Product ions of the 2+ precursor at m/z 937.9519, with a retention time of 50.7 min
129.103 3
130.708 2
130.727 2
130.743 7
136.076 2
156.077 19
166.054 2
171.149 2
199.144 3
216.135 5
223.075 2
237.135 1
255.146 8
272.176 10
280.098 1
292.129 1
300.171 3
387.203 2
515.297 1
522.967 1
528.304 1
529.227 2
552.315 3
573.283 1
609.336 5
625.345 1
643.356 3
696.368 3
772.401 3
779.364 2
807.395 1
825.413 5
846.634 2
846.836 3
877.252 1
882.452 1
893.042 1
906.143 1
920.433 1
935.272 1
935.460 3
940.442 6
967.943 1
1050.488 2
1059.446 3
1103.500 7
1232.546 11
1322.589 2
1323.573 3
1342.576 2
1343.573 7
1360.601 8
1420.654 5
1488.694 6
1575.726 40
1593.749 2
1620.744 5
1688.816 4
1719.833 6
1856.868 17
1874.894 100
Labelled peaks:
156.077: y(1)+
255.146: y(2)+
552.315: y(5)+
609.336: y(6)+
696.368: y(7)+
825.413: y(8)+
940.442: y(9)+
1103.500: y(10)+
1232.546: y(11)+
1360.601: y(12)+
1488.694: y(13)+
1575.726: y(14)+
1688.816: y(15)+
300.171: b(2)+
387.203: b(3)+
515.297: b(4)+
643.356: b(5)+
772.401: b(6)+
935.460: b(7)+
1050.488: b(8)+
1323.573: b(11)+
1420.654: b(12)+
1620.744: b(14)+
1719.833: b(15)+
237.135: y(2)-H2O+
807.395: y(8)-H2O+
1343.573: y(12)-NH3+
779.364: y(14)-H2O++
625.345: b(5)-H2O+
272.176: a(2)+
1874.894: precursor+
216.135: internal-SK
136.076: imm(Y)
Suggested sequence: WISKQEYDESGPSIVH
Assignment confidence: secure
Modifications: none
Chemical formula: C84H123N21O28
Precursor mass error: +2.5 ppm
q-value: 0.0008
Neutral mass: 1873.889 Da
Order not fixed by the main ion series: S13-I14

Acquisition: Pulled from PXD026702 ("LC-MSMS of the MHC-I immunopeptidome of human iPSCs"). Sample source (organism): Homo sapiens. No protease was added before measurement. Spectra were acquired on Q Exactive HF.